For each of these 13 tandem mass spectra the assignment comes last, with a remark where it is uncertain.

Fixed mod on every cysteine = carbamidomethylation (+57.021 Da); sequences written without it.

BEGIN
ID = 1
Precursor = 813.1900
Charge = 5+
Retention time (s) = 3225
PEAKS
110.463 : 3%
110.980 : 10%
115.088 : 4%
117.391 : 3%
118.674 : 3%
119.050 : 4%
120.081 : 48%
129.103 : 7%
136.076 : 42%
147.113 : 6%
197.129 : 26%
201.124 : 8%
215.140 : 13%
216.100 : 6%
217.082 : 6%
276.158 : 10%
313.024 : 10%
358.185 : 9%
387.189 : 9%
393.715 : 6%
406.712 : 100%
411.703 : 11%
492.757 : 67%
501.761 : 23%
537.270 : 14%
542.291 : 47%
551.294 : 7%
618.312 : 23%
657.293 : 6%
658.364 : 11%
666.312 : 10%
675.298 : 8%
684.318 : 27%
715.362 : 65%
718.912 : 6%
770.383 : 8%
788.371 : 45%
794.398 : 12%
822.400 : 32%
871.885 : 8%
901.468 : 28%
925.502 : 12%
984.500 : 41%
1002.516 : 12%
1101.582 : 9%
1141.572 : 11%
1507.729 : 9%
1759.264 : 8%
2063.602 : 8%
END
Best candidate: AASKDDSIITVLTGNGDYYSSGNDLTNFTDIPPGGVEEK via the M+1 peak, probability 50% / AASKDDSIITVLTGN(+0.98)GDYYSSGNDLTNFTDIPPGGVEEK, probability 30% / AASKDDSIITVLTGNGDYYSSGN(+0.98)DLTNFTDIPPGGVEEK, probability 5% / anything else, probability 15%
Fragment ions (best match):
147.11,y1+
276.16,y2+
618.31,y6+
715.36,y7+
358.19,y7++
406.71,y8++
925.50,y9+
1141.57,y11+
675.30,b7+
788.37,b8+
901.47,b9+
1002.52,b10+
501.76,b10++
1101.58,b11+
551.29,b11++
658.36,b13++
129.10,y1-H2O+
387.19,y3-H2O+
794.40,y8-H2O+
657.29,b7-H2O+
984.50,b10-H2O+
492.76,b10-H2O++
542.29,b11-H2O++
115.09,a2+
197.13,internal IT-H2O
201.12,internal SI
215.14,internal IT
216.10,internal TN
217.08,internal TD
537.27,internal PPGGVE
120.08,imm(F)
136.08,imm(Y)

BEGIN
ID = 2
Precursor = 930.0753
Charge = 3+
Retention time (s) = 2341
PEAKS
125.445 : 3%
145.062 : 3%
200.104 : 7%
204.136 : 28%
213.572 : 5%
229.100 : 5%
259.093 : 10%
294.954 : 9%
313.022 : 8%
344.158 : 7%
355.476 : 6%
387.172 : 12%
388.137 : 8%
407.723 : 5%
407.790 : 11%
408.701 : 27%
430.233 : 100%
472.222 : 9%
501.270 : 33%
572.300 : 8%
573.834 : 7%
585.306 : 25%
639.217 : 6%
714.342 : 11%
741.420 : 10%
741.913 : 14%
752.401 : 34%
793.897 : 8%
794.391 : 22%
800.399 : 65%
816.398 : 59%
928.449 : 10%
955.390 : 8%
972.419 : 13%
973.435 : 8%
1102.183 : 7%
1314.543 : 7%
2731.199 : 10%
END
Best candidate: SGAQQLEEEGPMEEEEAQPM(+15.99)AAPEGK, probability 70% / SGAQQLEEEGPM(+15.99)EEEEAQPMAAPEGK, probability 20%
Fragment ions (best match):
204.14,y2+
430.23,y4+
501.27,y5+
572.30,y6+
816.40,y8+
408.70,y8++
145.06,b2+
344.16,b4+
472.22,b5+
585.31,b6+
714.34,b7+
972.42,b9+
752.40,y8-CH4SO+
200.10,internal AQ
229.10,internal PM
259.09,internal EE
387.17,internal PM(+15.99)AA
388.14,internal EEE

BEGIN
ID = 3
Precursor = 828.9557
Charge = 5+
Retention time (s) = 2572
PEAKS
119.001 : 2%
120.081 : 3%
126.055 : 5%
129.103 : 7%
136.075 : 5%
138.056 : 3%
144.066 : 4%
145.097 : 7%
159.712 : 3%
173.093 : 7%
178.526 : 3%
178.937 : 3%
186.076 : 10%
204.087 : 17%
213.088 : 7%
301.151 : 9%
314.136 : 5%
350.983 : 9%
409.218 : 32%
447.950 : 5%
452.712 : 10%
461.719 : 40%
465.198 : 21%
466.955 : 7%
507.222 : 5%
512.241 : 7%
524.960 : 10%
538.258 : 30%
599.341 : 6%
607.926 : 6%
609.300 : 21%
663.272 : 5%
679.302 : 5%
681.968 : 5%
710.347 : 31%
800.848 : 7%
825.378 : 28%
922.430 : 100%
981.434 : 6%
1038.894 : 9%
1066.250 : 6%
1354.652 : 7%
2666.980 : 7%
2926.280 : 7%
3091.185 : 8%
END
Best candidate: (+42.01)-DFSEDQGYPDPPNPCPVGKTADDGCLENTPDTAEFSR, probability 60% / anything else, probability 40%
Fragment ions:
409.22,y3+
538.26,y4+
609.30,y5+
710.35,y6+
825.38,y7+
922.43,y8+
461.72,y8++
512.24,y9++
452.71,y8-H2O++
145.10,internal TA-CO
173.09,internal TA
213.09,internal PD
314.14,internal TPD
120.08,imm(F)
136.08,imm(Y)

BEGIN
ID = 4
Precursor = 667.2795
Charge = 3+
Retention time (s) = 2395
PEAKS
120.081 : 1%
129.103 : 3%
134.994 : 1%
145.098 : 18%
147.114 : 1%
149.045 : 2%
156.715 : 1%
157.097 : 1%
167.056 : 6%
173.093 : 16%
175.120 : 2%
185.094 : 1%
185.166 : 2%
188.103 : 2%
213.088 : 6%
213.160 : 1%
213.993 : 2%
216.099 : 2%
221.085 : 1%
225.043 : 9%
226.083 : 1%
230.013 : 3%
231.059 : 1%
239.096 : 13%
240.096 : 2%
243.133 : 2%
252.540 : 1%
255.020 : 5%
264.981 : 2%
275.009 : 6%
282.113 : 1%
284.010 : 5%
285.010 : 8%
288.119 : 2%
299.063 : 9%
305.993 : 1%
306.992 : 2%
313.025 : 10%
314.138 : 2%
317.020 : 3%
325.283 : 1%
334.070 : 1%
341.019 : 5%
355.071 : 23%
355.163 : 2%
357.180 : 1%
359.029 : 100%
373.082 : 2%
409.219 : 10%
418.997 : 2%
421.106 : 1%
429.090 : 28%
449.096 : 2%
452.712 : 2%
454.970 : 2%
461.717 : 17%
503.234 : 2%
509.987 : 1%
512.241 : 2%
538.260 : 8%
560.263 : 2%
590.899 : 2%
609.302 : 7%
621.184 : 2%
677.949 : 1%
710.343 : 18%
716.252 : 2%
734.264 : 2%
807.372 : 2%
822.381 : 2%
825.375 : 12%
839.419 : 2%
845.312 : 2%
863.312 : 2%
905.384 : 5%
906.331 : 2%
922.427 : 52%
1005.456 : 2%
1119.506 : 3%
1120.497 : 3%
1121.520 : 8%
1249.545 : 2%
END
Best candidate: TADDGCLEN(+0.98)TPDTAEFSR, probability 95%
Fragment ions:
175.12,y1+
409.22,y3+
538.26,y4+
609.30,y5+
710.34,y6+
825.38,y7+
922.43,y8+
461.72,y8++
512.24,y9++
173.09,b2+
288.12,b3+
807.37,y7-H2O+
452.71,y8-H2O++
1005.46,y9-H2O+
503.23,y9-H2O++
1120.50,y10-H2O+
1249.55,y11-H2O+
145.10,a2+
314.14,internal N(+0.98)TP
120.08,imm(F)

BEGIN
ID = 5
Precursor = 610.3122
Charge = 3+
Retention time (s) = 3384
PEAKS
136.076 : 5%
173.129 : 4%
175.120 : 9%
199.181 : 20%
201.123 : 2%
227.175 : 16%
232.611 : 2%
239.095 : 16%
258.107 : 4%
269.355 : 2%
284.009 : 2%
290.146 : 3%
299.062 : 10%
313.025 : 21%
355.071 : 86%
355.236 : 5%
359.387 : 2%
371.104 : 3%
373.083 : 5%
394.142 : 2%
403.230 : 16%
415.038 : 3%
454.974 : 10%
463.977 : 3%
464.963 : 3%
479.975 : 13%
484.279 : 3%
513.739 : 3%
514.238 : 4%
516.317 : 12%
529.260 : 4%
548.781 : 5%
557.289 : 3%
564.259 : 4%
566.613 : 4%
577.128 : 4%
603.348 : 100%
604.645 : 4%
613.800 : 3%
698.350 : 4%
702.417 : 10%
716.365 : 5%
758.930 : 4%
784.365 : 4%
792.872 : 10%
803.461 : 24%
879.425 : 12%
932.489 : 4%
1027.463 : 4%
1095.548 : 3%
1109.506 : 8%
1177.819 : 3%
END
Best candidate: LLQETMYM(+15.99)TVSIIDR, probability 99%
Fragment ions:
175.12,y1+
290.15,y2+
403.23,y3+
516.32,y4+
603.35,y5+
702.42,y6+
803.46,y7+
557.29,y9++
227.18,b2+
355.24,b3+
484.28,b4+
716.37,b6+
879.43,b7+
932.49,y8-H2O+
1095.55,y9-H2O+
548.78,y9-NH3++
613.80,y10-H2O++
792.87,y13-H2O++
698.35,b6-H2O+
1109.51,b9-H2O+
199.18,a2+
604.65,precursor-NH3+++
173.13,internal TV-CO
201.12,internal TV
258.11,internal QE
136.08,imm(Y)

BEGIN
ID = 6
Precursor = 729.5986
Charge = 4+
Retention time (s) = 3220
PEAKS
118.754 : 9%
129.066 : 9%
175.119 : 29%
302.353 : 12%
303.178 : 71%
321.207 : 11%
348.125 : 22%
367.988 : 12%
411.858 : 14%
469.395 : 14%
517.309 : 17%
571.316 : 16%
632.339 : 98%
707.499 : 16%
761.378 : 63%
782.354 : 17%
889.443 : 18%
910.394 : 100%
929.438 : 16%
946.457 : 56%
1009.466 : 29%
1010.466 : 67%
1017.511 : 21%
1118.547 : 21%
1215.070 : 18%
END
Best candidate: HQATIDDEVVSMEILDTAGQEDTIQR via the M+1 peak, probability 90%
Fragment ions:
175.12,y1+
303.18,y2+
517.31,y4+
632.34,y5+
761.38,y6+
889.44,y7+
946.46,y8+
1017.51,y9+
1118.55,y10+
910.39,b8+
1009.47,b9+
929.44,y8-NH3+
129.07,internal AG
348.13,internal SME
1010.47,b9+ isotope

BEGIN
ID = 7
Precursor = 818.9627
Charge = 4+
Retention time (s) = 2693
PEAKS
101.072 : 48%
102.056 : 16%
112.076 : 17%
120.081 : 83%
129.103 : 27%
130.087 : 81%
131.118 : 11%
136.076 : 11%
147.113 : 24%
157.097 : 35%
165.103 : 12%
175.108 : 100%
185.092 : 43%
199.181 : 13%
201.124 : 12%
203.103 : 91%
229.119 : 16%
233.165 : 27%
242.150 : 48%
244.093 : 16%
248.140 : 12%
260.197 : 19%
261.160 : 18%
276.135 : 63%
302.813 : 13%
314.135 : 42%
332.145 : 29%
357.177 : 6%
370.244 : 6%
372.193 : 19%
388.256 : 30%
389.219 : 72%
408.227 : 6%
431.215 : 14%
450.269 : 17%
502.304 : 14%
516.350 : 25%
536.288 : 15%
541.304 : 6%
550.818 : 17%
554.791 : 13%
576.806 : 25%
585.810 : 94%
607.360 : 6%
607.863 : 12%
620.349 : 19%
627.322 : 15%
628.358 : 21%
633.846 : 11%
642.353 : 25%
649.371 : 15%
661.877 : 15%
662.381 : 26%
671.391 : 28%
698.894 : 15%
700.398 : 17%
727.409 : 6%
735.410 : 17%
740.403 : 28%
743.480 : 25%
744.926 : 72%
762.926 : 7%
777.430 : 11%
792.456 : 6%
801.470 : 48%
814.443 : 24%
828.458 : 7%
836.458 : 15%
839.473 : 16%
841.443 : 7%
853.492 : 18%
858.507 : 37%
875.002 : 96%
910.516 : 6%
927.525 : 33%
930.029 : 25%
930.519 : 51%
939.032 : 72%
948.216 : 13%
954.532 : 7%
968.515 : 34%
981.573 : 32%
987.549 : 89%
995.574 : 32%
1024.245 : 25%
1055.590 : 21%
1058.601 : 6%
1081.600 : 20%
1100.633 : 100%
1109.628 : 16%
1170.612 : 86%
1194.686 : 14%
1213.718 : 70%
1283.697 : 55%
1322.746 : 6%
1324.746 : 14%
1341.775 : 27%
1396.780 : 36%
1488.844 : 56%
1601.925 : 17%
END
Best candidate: TTEVLRNLQDLLQFIFQLIEDNIKQLK, probability 99%
Fragment ions:
147.11,y1+
260.20,y2+
388.26,y3+
516.35,y4+
743.48,y6+
858.51,y7+
987.55,y8+
1100.63,y9+
550.82,y9++
1213.72,y10+
607.36,y10++
1341.78,y11+
671.39,y11++
1488.84,y12+
744.93,y12++
1601.93,y13+
801.47,y13++
875.00,y14++
939.03,y15++
995.57,y16++
1109.63,y18++
910.52,y22+++
948.22,y23+++
1024.25,y25+++
203.10,b2+
332.15,b3+
431.22,b4+
700.40,b6+
814.44,b7+
927.53,b8+
1055.59,b9+
1170.61,b10+
585.81,b10++
1283.70,b11+
642.35,b11++
1396.78,b12+
698.89,b12++
762.93,b13++
836.46,b14++
129.10,y1-H2O+
130.09,y1-NH3+
370.24,y3-H2O+
1324.75,y11-NH3+
662.38,y11-H2O++
792.46,y13-H2O++
930.03,y15-H2O++
930.52,y15-NH3++
185.09,b2-H2O+
314.14,b3-H2O+
576.81,b10-H2O++
175.11,a2+
201.12,internal EV-CO
229.12,internal EV
233.17,internal FI-CO
242.15,internal LQ
244.09,internal QD
248.14,internal QF-CO
261.16,internal FI
276.14,internal QF
357.18,internal LQD
389.22,internal LQF
408.23,internal FIF
502.30,internal LLQF
536.29,internal QFIF
101.07,imm(Q)
102.06,imm(E)
120.08,imm(F)

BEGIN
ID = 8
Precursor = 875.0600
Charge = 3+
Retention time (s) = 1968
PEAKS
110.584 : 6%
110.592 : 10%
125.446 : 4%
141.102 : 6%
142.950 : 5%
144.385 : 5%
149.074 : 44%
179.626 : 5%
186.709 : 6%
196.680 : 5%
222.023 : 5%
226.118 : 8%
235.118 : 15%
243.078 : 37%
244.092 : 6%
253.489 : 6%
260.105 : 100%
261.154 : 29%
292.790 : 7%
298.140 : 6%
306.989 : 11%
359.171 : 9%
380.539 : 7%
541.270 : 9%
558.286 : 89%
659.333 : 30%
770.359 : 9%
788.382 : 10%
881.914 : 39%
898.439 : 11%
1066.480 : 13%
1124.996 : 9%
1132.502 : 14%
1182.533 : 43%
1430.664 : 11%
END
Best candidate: MQVDQEEPHVEEQQQQTPAENK via the M+1 peak, probability 90%
Fragment ions:
261.15,y2+
558.29,y5+
659.33,y6+
881.91,y15++
1132.50,y19++
260.11,b2+
359.17,b3+
770.36,y7-NH3+
1066.48,y18-NH3++
243.08,b2-NH3+
235.12,internal PH
244.09,internal DQ
298.14,internal PAE

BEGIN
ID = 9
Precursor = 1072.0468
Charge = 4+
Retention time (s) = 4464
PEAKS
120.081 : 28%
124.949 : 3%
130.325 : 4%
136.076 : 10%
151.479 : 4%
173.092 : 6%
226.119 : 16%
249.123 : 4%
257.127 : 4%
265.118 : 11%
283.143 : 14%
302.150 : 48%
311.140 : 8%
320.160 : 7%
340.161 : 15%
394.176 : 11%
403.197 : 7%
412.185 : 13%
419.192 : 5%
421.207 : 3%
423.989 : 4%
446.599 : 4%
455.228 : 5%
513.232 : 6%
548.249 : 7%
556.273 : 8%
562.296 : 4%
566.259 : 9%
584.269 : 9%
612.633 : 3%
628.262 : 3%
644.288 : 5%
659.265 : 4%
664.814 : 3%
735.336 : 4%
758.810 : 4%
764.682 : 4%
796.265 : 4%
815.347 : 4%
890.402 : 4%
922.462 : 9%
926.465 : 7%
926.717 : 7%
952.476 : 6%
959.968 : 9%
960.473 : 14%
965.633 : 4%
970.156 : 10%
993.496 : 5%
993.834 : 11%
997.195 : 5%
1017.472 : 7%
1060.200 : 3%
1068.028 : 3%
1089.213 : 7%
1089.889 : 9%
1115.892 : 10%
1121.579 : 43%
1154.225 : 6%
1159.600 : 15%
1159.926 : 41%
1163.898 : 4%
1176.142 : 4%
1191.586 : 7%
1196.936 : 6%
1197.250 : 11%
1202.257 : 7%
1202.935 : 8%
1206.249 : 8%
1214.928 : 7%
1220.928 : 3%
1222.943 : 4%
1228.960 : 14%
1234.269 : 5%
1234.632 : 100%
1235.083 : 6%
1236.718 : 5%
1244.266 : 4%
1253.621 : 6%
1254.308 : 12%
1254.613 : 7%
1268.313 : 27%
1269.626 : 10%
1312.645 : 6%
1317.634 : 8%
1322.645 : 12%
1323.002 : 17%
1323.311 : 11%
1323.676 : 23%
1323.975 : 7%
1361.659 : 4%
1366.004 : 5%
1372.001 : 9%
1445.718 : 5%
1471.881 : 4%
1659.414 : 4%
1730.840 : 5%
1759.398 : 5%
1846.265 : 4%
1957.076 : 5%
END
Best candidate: ATFYTPQNPSSLAPAPLRPLEDREQLYSTILSHQCQR, probability 90%
Fragment ions:
815.35,y6+
959.97,y15++
1017.47,y16++
993.50,y25+++
1060.20,y27+++
1089.21,y28+++
1121.58,y29+++
1159.60,y30+++
1202.26,y31+++
1234.63,y32+++
1268.31,y33+++
1322.65,y34+++
173.09,b2+
320.16,b3+
584.27,b5+
1312.65,y21-H2O++
1445.72,y24-NH3++
302.15,b3-H2O+
566.26,b5-H2O+
1361.66,b13-NH3+
1253.62,b23-NH3++
1317.63,b24-H2O++
556.27,a5+
340.16,internal PQN
412.19,internal TFY
513.23,internal TFYT
120.08,imm(F)
136.08,imm(Y)
960.47,y15++ isotope
993.83,y25+++ isotope
1159.93,y30+++ isotope

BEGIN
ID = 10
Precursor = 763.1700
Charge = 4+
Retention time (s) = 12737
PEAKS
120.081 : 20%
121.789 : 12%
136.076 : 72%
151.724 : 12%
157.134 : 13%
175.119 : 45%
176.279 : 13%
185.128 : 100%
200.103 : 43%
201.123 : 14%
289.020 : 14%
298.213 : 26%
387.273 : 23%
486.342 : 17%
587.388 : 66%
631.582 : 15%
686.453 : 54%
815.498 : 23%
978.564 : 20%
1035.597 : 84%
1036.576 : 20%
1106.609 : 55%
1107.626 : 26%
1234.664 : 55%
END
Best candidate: IAIFGATGQTGLTTLAQ(+0.98)AVQAGYEVTVLVR, probability 35% / IAIFGATGQ(+0.98)TGLTTLAQAVQAGYEVTVLVR, probability 35% / IAIFGATGQTGLTTLAQAVQAGYEVTVLVR via the M+1 peak, probability 15% / IAIFGATGQTGLTTLAQAVQ(+0.98)AGYEVTVLVR, probability 5%
Fragment ions (best match):
175.12,y1+
387.27,y3+
486.34,y4+
587.39,y5+
686.45,y6+
815.50,y7+
978.56,y8+
1035.60,y9+
1106.61,y10+
1234.66,y11+
185.13,b2+
298.21,b3+
1036.58,y20-H2O++
157.13,a2+
200.10,internal QA
201.12,internal VT
120.08,imm(F)
136.08,imm(Y)

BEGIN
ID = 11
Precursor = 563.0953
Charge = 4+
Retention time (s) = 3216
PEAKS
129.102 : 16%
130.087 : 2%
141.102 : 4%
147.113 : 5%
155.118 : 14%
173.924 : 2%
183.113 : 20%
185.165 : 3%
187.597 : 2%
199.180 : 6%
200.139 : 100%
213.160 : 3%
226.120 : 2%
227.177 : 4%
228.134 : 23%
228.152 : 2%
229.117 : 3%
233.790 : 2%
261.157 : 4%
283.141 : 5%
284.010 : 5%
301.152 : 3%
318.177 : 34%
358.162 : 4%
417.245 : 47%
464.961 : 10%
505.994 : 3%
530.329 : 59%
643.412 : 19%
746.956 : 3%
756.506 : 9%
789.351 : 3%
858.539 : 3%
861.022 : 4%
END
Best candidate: NILDEIKKPKNVTLILVGNK, probability 90%
Fragment ions:
147.11,y1+
261.16,y2+
318.18,y3+
417.25,y4+
530.33,y5+
643.41,y6+
228.13,b2+
129.10,y1-H2O+
130.09,y1-NH3+
301.15,y3-NH3+
200.14,a2+
185.17,internal LV-CO
199.18,internal IL-CO
213.16,internal LV
227.18,internal IL
229.12,internal LD
358.16,internal LDE

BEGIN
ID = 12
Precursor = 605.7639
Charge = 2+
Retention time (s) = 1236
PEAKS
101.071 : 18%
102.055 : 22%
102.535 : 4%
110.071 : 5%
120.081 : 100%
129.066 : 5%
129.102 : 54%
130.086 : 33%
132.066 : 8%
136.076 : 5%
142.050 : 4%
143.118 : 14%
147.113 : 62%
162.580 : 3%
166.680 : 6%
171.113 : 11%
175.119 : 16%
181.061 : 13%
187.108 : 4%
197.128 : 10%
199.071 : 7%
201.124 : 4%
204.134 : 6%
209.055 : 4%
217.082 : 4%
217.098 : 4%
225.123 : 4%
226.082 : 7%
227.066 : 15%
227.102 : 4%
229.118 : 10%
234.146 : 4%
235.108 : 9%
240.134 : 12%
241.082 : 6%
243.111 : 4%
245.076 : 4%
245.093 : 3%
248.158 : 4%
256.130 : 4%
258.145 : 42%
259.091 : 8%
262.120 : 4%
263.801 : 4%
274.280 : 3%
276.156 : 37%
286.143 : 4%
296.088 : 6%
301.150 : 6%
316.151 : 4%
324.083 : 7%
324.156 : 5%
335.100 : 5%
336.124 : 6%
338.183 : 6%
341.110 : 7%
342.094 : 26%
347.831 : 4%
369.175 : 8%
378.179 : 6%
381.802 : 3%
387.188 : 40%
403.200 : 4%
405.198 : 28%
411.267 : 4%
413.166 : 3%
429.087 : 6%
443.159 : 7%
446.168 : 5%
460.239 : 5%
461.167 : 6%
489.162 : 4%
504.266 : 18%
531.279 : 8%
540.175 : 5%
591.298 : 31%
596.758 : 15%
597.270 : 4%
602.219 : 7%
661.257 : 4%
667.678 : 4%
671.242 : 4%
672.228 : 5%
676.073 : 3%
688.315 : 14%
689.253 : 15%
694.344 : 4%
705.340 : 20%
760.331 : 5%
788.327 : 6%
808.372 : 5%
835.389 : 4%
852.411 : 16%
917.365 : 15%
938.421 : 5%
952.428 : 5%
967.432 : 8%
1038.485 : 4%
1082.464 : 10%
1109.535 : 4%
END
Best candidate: QN(+0.98)DFNSVEEK, probability 99%
Fragment ions:
147.11,y1+
276.16,y2+
405.20,y3+
504.27,y4+
591.30,y5+
705.34,y6+
852.41,y7+
967.43,y8+
1082.46,y9+
129.10,y1-H2O+
130.09,y1-NH3+
258.15,y2-H2O+
387.19,y3-H2O+
688.32,y6-NH3+
835.39,y7-NH3+
226.08,b2-H2O+
227.07,b2-NH3+
341.11,b3-H2O+
342.09,b3-NH3+
489.16,b4-NH3+
602.22,b5-H2O+
689.25,b6-H2O+
788.33,b7-H2O+
917.37,b8-H2O+
101.07,a1+
596.76,precursor-H2O++
187.11,internal SV
201.12,internal VE-CO
229.12,internal VE
241.08,internal EE-H2O
259.09,internal EE
262.12,internal FN
301.15,internal NSV
316.15,internal SVE
102.06,imm(E)
120.08,imm(F)

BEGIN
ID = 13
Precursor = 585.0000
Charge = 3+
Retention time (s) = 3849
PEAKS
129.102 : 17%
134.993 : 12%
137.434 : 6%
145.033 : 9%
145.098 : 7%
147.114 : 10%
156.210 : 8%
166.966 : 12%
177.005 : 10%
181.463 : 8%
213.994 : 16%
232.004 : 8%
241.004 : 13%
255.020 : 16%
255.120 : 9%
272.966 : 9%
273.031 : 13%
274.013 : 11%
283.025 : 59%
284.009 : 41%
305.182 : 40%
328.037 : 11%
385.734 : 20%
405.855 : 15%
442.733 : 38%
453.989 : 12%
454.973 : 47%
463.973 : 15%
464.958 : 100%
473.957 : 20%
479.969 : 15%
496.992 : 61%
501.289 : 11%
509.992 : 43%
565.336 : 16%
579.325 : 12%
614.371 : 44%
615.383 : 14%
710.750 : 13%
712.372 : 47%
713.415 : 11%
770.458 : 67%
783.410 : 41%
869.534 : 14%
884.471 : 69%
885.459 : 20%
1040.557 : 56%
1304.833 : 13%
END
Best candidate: KMLQLVGVTAM(+15.99)FIASK, probability 99%
Fragment ions:
147.11,y1+
305.18,y3+
565.34,y5+
712.37,y6+
783.41,y7+
884.47,y8+
442.73,y8++
1040.56,y10+
501.29,b4+
614.37,b5+
770.46,b7+
385.73,b7++
869.53,b8+
129.10,y1-H2O+
579.33,precursor-NH3+++

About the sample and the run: Origin (species): Homo sapiens. Digest: trypsin. Fragmentation | HCD.